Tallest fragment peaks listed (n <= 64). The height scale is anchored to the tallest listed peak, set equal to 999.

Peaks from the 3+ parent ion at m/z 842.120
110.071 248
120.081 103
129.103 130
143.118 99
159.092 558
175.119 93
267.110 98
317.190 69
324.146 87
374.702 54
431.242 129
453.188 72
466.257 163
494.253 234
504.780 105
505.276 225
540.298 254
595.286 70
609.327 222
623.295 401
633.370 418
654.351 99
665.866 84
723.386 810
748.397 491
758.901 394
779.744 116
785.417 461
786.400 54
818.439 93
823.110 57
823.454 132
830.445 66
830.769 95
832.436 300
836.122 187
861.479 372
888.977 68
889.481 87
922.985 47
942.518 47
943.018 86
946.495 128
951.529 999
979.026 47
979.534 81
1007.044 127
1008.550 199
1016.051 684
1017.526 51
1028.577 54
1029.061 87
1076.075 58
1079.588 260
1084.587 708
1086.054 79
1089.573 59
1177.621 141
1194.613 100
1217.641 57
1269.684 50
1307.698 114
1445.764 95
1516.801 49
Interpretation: GLWHEPLRLDLDAFIDKTQTR (confidence 99%)
Chemical formula: C114H178N32O33
Calculated monoisotopic mass: 2523.3234 Da
Matched intensity: 89%
Bond coverage: 14 of 20
From protein: Argininosuccinate synthase (argG, P61527)
Location: 314-334
Precursor neutral mass: 2523.338 Da
Residues the ladder does not order: P6-D10, T18-T20
Assignments:
110.07 → immonium H
120.08 → immonium F
143.12 → a2
159.09 → immonium W
175.12 → y1
267.11 → int. HE
317.19 → y5 2+
324.15 → int. WH
374.70 → y6 2+
431.24 → y7 2+
453.19 → int. WHE
466.26 → a4
494.25 → b4
504.78 → y8 2+
505.28 → y4
540.30 → y9 2+
609.33 → b10 2+
623.30 → b5
633.37 → y5
654.35 → y11 2+
665.87 → b11 2+
723.39 → b12 2+
748.40 → y6
758.90 → b13 2+
785.42 → y19 3+
823.11 → y20 3+
832.44 → b14 2+
836.12 → parent-H2O 3+
861.48 → y7
888.98 → b15 2+
889.48 → b15 2+ M+1
942.52 → y16-H2O 2+
943.02 → y16-NH3 2+
946.50 → b16 2+
951.53 → y16 2+
1007.04 → y17-H2O 2+
1008.55 → y8
1016.05 → y17 2+
1076.08 → y18-NH3 2+
1079.59 → y9
1084.59 → y18 2+
1177.62 → y19 2+
1194.61 → y10
1217.64 → b10
1307.70 → y11
1445.76 → b12
1516.80 → b13

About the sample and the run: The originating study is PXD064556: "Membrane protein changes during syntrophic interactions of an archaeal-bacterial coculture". The study's record names Nitratidesulfovibrio vulgaris str. Hildenborough and Methanococcus maripaludis S2. Sample conditions: treatment: monoculture; material: whole cells; medium: CCMA medium, anaerobic, 37 °C; time: stationary phase. The proteins underwent trypsin digestion. Measured on Orbitrap Exploris 480 (HCD).